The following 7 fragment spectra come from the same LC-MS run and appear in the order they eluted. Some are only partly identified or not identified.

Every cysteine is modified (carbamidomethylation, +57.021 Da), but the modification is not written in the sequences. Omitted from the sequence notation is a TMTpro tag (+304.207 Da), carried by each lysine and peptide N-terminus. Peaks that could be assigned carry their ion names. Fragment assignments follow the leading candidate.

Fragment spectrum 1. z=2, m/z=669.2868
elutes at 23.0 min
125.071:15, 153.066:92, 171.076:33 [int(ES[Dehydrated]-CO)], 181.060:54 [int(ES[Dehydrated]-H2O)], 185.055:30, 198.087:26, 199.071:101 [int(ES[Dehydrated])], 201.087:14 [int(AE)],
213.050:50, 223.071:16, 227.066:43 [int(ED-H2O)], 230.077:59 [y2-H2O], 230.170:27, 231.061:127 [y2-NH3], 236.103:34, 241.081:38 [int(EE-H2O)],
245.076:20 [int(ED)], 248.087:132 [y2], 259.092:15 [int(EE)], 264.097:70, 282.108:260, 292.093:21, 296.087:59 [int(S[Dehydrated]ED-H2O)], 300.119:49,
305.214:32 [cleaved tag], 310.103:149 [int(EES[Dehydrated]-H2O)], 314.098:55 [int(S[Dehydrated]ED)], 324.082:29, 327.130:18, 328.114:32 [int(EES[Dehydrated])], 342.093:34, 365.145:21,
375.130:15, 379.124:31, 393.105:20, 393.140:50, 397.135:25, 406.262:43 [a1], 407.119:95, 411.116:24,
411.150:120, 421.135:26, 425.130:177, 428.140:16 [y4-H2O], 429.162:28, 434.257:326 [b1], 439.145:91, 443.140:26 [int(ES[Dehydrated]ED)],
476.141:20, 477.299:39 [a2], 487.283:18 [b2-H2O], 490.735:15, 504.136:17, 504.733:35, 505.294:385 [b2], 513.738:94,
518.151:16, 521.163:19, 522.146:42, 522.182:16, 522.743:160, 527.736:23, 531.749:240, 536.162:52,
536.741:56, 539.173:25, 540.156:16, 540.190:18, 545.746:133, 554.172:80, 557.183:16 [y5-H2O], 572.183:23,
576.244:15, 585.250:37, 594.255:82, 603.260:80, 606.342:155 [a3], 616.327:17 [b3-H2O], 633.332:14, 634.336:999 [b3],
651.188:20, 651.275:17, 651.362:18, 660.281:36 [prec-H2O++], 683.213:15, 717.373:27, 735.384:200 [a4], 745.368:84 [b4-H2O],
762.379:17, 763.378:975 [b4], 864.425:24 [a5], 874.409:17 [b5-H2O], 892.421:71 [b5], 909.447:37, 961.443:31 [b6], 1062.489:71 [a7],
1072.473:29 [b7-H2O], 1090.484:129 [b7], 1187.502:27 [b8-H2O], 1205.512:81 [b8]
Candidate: EAEEES[Dehydrated]EDN
Assignment confidence: moderate
Alternative assignments: EAEEESE[Dehydrated]DN (very weak)
These differ only in where the modification sits.

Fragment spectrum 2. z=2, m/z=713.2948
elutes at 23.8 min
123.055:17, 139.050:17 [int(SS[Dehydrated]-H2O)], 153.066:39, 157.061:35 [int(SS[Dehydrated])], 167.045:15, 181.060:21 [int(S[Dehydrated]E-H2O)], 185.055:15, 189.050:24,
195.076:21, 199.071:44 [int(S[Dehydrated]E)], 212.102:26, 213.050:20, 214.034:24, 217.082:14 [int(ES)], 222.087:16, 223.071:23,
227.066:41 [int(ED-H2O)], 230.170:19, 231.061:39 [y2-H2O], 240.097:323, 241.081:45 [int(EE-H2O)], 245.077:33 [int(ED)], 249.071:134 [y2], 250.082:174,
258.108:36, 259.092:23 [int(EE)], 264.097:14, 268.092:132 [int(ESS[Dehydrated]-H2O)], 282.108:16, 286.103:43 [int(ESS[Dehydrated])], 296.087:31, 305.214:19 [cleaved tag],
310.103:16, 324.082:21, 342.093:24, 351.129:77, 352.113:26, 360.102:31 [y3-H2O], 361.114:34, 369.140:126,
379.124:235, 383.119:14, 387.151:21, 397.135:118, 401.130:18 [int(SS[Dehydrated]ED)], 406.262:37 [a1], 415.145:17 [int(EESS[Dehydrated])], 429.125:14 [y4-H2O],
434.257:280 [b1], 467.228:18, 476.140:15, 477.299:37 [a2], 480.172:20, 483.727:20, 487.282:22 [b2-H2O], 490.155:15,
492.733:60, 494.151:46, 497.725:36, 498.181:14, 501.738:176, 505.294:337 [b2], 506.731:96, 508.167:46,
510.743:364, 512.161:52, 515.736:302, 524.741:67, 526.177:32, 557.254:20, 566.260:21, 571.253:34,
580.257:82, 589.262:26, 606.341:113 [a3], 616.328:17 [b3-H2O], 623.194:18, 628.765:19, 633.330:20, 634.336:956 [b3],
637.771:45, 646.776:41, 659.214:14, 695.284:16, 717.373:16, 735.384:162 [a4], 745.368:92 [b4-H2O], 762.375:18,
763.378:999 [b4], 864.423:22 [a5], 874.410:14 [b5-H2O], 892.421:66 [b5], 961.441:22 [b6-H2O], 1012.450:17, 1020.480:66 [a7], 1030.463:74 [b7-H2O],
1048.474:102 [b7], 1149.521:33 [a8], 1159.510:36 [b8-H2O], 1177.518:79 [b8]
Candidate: EAEEESS[Dehydrated]EDD
Assignment confidence: moderate
Alternative assignments: EAEEES[Dehydrated]SEDD (very weak)
These differ only in where the modification sits.

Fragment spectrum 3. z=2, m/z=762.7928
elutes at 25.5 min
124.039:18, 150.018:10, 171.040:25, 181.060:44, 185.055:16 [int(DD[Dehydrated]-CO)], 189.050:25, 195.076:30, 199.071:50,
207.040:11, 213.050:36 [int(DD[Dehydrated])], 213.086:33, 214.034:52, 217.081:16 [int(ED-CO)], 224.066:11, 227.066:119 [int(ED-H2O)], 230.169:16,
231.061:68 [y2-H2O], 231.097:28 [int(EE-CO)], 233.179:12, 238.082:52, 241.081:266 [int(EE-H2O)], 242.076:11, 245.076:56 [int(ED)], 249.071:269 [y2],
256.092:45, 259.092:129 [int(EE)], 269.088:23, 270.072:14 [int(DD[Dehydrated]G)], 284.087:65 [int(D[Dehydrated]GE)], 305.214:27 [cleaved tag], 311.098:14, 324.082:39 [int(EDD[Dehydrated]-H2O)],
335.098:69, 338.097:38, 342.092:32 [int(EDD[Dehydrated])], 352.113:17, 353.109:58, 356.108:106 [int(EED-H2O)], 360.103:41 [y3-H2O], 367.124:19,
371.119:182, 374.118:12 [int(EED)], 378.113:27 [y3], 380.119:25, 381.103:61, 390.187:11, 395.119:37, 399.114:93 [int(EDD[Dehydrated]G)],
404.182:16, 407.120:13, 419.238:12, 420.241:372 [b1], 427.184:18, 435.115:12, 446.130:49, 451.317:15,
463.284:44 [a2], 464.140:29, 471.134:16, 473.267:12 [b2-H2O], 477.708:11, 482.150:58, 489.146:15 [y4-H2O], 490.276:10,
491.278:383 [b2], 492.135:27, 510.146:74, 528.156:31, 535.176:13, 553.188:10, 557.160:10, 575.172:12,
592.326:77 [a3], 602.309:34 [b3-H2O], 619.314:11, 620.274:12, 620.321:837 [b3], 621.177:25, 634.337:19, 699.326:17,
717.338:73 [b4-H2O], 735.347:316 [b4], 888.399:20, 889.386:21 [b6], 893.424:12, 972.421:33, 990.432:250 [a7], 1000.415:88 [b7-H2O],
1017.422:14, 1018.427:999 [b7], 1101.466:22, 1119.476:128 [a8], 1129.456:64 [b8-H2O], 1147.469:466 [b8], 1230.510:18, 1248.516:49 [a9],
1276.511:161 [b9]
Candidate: DAEDD[Dehydrated]GEEEDD
Assignment confidence: weak
Alternative assignments: DAED[Dehydrated]DGEEEDD (very weak); DAEDDGE[Dehydrated]EEDD (very weak)
These differ only in where the modification sits.

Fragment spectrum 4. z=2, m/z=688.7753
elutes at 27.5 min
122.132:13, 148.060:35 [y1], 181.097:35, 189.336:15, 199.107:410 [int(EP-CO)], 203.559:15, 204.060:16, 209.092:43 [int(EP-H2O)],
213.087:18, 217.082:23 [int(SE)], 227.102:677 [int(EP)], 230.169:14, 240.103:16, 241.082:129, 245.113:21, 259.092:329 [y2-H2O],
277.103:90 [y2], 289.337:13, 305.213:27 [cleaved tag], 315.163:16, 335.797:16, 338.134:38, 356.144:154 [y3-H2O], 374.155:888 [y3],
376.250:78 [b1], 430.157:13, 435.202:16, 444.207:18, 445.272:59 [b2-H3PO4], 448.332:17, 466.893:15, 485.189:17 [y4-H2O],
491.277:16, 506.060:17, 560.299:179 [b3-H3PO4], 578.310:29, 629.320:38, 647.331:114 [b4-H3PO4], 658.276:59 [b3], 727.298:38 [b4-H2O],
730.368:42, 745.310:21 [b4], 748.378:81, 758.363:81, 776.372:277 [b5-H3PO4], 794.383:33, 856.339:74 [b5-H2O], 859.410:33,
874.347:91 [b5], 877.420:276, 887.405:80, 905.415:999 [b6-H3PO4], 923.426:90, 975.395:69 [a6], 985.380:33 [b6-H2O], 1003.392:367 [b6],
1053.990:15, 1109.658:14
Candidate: AS[Phospho]DSEEPEE
Assignment confidence: very strong
Alternative assignments: n/a

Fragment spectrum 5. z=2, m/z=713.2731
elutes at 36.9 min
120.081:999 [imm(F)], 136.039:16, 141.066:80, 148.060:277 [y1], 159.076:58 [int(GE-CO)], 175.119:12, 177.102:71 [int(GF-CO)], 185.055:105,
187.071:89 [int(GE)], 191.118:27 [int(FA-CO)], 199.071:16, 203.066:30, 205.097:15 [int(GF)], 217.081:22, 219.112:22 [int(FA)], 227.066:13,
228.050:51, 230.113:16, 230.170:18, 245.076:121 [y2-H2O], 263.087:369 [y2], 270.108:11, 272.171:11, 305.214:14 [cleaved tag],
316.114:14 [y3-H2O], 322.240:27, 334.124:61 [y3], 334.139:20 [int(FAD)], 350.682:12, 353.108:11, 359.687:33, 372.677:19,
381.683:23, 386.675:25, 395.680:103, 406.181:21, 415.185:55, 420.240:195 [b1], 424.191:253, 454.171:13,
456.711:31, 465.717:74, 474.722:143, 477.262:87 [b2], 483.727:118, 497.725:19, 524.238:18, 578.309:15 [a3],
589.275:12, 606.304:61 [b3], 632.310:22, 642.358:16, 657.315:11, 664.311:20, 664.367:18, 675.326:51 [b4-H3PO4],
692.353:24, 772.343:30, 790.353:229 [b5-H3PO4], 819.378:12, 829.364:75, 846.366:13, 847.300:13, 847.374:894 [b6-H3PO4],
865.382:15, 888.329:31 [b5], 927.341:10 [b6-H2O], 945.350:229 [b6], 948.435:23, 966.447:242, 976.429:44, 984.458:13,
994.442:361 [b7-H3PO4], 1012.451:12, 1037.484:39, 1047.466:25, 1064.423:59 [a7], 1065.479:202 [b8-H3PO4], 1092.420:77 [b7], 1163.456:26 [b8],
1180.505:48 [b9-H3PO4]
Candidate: DGES[Phospho]DGFADE
Assignment confidence: very strong
Alternative assignments: n/a

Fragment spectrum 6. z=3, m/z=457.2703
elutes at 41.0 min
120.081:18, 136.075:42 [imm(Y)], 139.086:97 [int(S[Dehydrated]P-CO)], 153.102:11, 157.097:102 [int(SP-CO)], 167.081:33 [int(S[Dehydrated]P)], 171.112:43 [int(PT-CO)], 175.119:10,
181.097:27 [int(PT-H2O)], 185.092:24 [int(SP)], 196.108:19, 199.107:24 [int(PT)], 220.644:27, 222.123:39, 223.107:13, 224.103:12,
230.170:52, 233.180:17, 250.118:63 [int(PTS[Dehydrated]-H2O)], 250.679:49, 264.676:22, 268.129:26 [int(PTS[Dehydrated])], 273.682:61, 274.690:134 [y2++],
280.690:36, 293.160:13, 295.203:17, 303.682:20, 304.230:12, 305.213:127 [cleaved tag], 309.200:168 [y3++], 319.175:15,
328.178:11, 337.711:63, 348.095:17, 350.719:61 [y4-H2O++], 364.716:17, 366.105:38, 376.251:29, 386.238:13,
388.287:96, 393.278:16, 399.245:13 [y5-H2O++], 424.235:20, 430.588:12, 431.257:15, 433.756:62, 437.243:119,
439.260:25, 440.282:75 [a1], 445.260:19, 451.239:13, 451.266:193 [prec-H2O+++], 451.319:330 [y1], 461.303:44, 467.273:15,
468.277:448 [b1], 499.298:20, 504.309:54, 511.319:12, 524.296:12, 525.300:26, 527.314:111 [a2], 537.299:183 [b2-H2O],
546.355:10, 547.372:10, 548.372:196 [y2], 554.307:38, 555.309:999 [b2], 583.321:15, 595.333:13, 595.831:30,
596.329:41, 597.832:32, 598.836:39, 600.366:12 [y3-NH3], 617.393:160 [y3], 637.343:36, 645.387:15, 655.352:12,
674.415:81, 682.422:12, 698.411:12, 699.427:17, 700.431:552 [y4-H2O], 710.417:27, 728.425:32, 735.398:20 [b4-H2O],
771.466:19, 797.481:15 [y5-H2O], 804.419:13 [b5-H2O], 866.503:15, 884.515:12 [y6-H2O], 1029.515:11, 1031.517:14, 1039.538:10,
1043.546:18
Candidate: YSPTS[Dehydrated]PK
Assignment confidence: strong
Alternative assignments: n/a

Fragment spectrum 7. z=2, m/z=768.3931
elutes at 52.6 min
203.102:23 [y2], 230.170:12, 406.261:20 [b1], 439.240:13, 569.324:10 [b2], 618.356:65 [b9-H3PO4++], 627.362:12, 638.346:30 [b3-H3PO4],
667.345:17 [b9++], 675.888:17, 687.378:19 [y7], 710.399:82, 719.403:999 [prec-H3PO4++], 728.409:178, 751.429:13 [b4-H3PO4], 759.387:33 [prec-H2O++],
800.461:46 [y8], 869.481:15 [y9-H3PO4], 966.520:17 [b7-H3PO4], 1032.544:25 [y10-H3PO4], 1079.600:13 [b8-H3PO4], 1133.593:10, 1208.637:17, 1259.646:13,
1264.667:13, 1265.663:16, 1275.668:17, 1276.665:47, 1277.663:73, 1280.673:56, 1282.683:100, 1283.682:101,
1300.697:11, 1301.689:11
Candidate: TYS[Phospho]LGSALRPS
Assignment confidence: very strong
Alternative assignments: n/a

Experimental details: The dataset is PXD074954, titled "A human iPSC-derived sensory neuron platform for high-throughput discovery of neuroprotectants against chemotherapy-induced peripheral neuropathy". The biological material was derived from Homo sapiens. The study builds a human iPSC-derived sensory neuron model of paclitaxel-induced axon degeneration and screens kinase inhibitors for neuroprotection, identifying STE20 kinases (MAP4K4, MINK1, TNIK) as targets. This dataset holds the 24 high-pH reversed-phase fractions of one TMTpro 18plex phosphoproteome multiplex, in which the compared conditions are mixed within each run. The sample: run type: fraction series; extract: Fe-NTA phosphopeptide enrichment; fraction: 15. Proteolysis was carried out with trypsin. Setup: Orbitrap Ascend, HCD.